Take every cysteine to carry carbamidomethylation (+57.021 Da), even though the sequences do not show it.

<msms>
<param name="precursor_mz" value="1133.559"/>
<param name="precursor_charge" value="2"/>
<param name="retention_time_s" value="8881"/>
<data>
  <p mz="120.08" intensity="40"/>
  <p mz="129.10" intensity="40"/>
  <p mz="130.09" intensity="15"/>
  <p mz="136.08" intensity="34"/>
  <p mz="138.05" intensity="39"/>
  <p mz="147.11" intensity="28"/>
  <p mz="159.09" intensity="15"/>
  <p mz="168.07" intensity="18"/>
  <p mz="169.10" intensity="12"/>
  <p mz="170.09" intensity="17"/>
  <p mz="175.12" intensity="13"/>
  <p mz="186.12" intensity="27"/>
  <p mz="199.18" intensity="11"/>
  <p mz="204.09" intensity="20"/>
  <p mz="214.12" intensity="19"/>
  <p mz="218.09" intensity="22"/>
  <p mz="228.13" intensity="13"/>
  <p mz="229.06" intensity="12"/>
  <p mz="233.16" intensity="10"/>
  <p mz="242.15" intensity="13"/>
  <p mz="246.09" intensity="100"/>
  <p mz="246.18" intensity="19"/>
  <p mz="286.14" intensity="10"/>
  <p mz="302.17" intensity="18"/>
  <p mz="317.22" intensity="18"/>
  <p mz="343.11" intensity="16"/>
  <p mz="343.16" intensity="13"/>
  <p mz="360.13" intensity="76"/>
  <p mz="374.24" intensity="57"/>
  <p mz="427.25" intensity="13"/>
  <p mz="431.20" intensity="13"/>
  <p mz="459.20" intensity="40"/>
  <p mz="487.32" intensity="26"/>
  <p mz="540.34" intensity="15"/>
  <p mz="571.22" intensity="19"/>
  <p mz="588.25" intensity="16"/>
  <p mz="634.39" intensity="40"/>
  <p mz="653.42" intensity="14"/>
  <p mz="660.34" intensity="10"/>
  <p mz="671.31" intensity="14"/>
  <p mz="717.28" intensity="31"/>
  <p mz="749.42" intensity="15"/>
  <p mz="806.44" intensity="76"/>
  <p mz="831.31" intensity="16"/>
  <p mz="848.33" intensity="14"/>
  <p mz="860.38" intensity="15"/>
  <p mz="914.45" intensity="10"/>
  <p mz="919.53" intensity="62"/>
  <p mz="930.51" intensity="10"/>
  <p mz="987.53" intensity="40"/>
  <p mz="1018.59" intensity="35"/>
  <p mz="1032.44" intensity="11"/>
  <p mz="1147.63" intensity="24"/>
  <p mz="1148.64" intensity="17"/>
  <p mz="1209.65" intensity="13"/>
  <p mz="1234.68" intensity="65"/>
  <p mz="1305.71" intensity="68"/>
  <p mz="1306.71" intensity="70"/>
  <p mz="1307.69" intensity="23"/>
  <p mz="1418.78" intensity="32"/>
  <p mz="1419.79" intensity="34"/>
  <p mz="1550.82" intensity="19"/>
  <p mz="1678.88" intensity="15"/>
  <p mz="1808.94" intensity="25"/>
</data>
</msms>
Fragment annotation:
- y1 +K, 147.11
- y2 +V, 246.18
- y3 +A, 317.22
- y4 +G, 374.24
- y5 +L, 487.32
- y6 +F, 634.39
- y7 +D, 749.42
- y8 +G, 806.44
- y9 +L, 919.53
- y10 +V, 1018.59
- y11 +E, 1147.63
- y12 +S, 1234.68
- y13 +A, 1305.71
- y14 +L, 1418.78
- y16 +EM, 1678.88
- b2 +NM, 246.09
- b3 +N, 360.13
- b4 +V, 459.20
- b5 +E, 588.25
- b6 +E, 717.28
- b7 +M, 848.33
- b9 +LA, 1032.44
- y1-H2O, 129.10
- y1-NH3, 130.09
- b2-NH3, 229.06
- b3-NH3, 343.11
- b5-NH3, 571.22
- b7-NH3, 831.31
- a2, 218.09
- a4, 431.20
- int NV-CO, 186.12
- int NV, 214.12
- int LGA, 242.15
- int LGD, 286.14
- imm F, 120.08
- y13 M+1, 1306.71
- y14 M+1, 1419.79
Likeliest peptide: NMNVEEMLASEVLGDFLGAVK
Reliability: very strong
Elemental formula: C98H160N24O33S2
Matched intensity: 73%
Cleavages seen: 19 of 20
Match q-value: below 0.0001
Organism: Mus musculus
Residues the ladder does not order: N1-M2

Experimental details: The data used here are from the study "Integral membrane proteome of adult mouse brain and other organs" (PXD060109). The origin of the sample is Mus musculus. Recorded for this sample: genotype: wild type; material: bladder; extract: integral membrane fraction (carbonate-extracted); time: adult. Peptides were generated by digestion with trypsin.